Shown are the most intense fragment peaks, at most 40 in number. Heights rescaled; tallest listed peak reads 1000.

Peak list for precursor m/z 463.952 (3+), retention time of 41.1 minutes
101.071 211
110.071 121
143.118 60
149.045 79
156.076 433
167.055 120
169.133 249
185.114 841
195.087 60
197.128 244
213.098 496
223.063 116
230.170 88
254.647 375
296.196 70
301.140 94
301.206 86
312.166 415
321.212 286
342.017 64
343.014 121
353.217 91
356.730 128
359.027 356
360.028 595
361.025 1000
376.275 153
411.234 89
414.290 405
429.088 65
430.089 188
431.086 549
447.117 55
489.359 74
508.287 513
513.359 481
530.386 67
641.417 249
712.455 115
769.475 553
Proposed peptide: [TMT6plex]-ALVQAGIPVVGH
Confidence: 99%
Molecular formula: C61[13C]4H109N16[15N]O16 | Calculated monoisotopic mass: 1388.8343 Da | Share of listed intensity explained: 52% | Backbone bonds with an ion: 11 of 11 | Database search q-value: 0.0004 | Taxon: Oceanidesulfovibrio marinus | Precursor neutral mass: 1388.834 Da | Termini: one end was not made by the enzyme | Order taken from the database: none
Fragment assignments: y1 +H at 156.076, y2 +G at 213.098, y3 +V at 312.166, y4 +V at 411.234, y5 +P at 508.287, y5²⁺ at 254.647, b1 +[TMT6plex]-A at 301.206, b2 +L at 414.290, b3 +V at 513.359, b4 +Q at 641.417, b5 +A at 712.455, b6 +G at 769.475, y2-H2O at 195.087, int PV-CO at 169.133, int PV at 197.128, int PVV at 296.196, int PVVG at 353.217, immonium Q at 101.071, immonium H at 110.071, intact tag at 230.170

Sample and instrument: In terms of species, the sample is from Oceanidesulfovibrio marinus. The sample: run type: fraction series; strain: CS1; material: cells. The proteins were cleaved with trypsin. Setup: Q Exactive Plus, HCD.